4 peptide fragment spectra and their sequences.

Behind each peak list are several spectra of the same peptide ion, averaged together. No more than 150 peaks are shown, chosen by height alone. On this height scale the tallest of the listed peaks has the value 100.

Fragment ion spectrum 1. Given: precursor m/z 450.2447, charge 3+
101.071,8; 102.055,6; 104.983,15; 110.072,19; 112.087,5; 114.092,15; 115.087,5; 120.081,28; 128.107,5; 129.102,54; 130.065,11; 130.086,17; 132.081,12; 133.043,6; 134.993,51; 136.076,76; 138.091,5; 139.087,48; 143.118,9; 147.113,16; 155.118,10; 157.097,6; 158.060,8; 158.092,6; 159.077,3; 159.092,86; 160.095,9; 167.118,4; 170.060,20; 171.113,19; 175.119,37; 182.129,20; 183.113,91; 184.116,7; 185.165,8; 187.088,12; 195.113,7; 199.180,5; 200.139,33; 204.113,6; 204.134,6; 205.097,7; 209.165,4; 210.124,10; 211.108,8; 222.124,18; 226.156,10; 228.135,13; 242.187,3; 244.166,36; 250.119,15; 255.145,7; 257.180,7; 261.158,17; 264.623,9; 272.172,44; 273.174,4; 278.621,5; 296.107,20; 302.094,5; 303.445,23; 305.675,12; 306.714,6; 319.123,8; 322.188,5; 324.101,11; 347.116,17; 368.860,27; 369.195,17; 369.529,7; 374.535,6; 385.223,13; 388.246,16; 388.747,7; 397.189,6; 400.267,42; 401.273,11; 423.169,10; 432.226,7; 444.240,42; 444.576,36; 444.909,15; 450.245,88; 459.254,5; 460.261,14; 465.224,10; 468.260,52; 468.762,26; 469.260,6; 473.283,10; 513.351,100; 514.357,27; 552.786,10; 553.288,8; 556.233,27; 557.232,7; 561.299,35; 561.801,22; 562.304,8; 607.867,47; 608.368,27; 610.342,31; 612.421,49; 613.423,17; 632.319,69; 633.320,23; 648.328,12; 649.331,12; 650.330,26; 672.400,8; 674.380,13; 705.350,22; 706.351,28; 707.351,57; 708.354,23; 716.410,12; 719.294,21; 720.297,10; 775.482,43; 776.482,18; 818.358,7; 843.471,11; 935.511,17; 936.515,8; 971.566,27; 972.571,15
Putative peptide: QVWC(cam)YVIKPR
Chance of being right: 0.99
Other possibilities: none in contention
Mods: carbamidomethylation on C4
Order not fixed by the main ion series: Q1-V2
Identified fragments: 175.119 = y1; 272.172 = y2; 400.267 = y3; 513.351 = y4; 257.180 = y4^2; 612.421 = y5; 306.714 = y5^2; 775.482 = y6; 388.246 = y6^2; 935.511 = y7; 468.260 = y7^2; 561.299 = y8^2; 374.535 = y8^3; 228.135 = b2; 158.092 = y1-NH3; 255.145 = y2-NH3; 552.786 = y8-NH3^2; 210.124 = b2-H2O; 211.108 = b2-NH3; 397.189 = b3-NH3; 556.233 = b4-H2O; 719.294 = b5-H2O; 818.358 = b6-H2O; 101.071 = a1; 200.139 = a2; 444.240 = parent-H2O^3; 450.245 = parent^3; 423.169 = int. C(cam)YV; 112.087 = immonium R-NH3; 133.043 = immonium C(cam); 136.076 = immonium Y; 159.092 = immonium W; 160.095 = immonium W iso1; 273.174 = y2 iso1; 388.747 = y6^2 iso1; 401.273 = y3 iso1; 444.576 = parent-H2O^3 iso1; 444.909 = parent-H2O^3 iso2; 468.762 = y7^2 iso1; 469.260 = y7^2 iso2; 514.357 = y4 iso1; 553.288 = y8-NH3^2 iso1; 557.232 = b4-H2O iso1; 561.801 = y8^2 iso1; 562.304 = y8^2 iso2; 613.423 = y5 iso1; 720.297 = b5-H2O iso1; 776.482 = y6 iso1; 936.515 = y7 iso1

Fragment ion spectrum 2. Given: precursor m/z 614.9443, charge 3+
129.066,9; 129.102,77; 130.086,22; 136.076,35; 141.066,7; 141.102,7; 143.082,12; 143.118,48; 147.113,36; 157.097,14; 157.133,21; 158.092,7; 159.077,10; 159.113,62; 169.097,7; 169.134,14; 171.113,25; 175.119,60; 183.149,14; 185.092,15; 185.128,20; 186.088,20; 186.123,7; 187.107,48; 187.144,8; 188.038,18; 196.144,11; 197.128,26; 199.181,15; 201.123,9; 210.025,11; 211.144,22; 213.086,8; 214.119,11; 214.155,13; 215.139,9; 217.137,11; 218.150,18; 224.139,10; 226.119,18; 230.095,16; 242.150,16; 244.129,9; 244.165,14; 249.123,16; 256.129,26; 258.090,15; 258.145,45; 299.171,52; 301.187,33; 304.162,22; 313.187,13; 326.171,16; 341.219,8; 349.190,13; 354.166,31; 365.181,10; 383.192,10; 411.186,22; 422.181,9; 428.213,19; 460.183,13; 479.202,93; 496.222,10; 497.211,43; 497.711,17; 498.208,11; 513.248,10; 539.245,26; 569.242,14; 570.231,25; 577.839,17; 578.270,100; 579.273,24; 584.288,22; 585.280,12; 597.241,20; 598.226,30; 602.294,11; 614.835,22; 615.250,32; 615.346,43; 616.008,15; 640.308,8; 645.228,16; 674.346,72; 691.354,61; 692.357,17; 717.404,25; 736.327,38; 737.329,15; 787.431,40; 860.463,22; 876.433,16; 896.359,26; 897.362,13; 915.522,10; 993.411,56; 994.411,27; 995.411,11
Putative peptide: QLASMAFTPC(cam)GSQDMAK
Chance of being right: 0.99
Other possibilities: none in contention
Mods: carbamidomethylation on C10
Order not fixed by the main ion series: Q1-L2, S4-A6, F7-T8, G11-D14
Identified fragments: 147.113 = y1; 218.150 = y2; 349.190 = y3; 736.327 = y7; 896.359 = y8; 993.411 = y9; 497.211 = y9^2; 242.150 = b2; 313.187 = b3; 602.294 = b6; 129.102 = y1-H2O; 130.086 = y1-NH3; 201.123 = y2-NH3; 224.139 = b2-H2O; 383.192 = b4-NH3; 513.248 = b5-H2O; 584.288 = b6-H2O; 214.155 = a2; 497.711 = y9^2 iso1; 498.208 = y9^2 iso2; 737.329 = y7 iso1; 897.362 = y8 iso1; 994.411 = y9 iso1; 995.411 = y9 iso2

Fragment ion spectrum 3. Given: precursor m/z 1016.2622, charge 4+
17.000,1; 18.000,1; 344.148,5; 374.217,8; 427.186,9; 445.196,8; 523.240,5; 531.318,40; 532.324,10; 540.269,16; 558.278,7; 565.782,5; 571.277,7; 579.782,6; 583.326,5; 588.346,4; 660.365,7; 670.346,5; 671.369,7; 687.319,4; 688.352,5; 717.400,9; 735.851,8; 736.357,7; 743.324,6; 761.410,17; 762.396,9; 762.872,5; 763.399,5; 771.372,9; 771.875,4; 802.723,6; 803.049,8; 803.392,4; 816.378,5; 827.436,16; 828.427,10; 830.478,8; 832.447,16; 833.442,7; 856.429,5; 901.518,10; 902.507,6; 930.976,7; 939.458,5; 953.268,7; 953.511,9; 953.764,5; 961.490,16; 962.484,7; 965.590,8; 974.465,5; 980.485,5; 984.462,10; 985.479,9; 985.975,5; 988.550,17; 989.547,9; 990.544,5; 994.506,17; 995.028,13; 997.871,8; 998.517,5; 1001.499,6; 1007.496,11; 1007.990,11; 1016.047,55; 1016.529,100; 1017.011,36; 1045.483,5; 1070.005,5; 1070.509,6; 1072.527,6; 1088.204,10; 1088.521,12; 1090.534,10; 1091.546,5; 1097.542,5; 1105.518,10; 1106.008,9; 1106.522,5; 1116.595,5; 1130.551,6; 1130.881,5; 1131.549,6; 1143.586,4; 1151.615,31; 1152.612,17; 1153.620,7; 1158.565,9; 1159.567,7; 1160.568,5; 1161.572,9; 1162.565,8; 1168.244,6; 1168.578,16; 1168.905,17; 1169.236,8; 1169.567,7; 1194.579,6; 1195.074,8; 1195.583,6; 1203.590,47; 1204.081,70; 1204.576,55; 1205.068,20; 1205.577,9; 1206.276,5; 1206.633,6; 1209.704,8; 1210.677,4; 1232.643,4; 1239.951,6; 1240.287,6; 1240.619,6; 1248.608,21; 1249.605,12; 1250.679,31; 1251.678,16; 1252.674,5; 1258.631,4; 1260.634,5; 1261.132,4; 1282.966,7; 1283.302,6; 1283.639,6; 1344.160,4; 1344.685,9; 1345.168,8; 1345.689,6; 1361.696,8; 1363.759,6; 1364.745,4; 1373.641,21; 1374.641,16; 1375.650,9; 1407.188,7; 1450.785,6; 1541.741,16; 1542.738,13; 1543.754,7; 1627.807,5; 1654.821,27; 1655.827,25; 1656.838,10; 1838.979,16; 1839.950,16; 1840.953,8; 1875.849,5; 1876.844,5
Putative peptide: PRDVGTLLQGM(ox)RDDPALPVATLC(cam)HAISAEEATEPSTVK
Chance of being right: 0.90
Other possibilities: none in contention
Mods: oxidation on M11 and carbamidomethylation on C23
Order not fixed by the main ion series: P1-A25, P34-K38
Identified fragments: 531.318 = y5; 660.365 = y6; 761.410 = y7; 832.447 = y8; 961.490 = y9; 1090.534 = y10; 1161.572 = y11; 1248.608 = y12; 1361.696 = y13; 1072.527 = y10-H2O; 1097.542 = y21-NH3^2; 532.324 = y5 iso1; 833.442 = y8 iso1; 962.484 = y9 iso1; 1091.546 = y10 iso1; 1162.565 = y11 iso1; 1249.605 = y12 iso1

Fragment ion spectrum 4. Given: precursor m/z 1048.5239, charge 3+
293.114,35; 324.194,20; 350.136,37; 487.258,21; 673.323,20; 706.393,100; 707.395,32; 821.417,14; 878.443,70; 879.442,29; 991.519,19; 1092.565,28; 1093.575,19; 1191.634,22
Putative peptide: Q(pyro)LVYEGLDSLNEFGYAAVVTLGDPALYSR
Chance of being right: 0.90
Other possibilities: none in contention
Mods: cyclisation to pyroglutamate on Q1
Order not fixed by the main ion series: Q1-V3, E5-G6, L7-V18, P24-R29
Identified fragments: 706.393 = y6; 821.417 = y7; 878.443 = y8; 991.519 = y9; 1092.565 = y10; 1191.634 = y11; 324.194 = b3; 487.258 = b4; 673.323 = b6; 293.114 = int. YE; 350.136 = int. YEG; 707.395 = y6 iso1; 879.442 = y8 iso1; 1093.575 = y10 iso1

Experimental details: Species: Escherichia coli. Fragmented by HCD.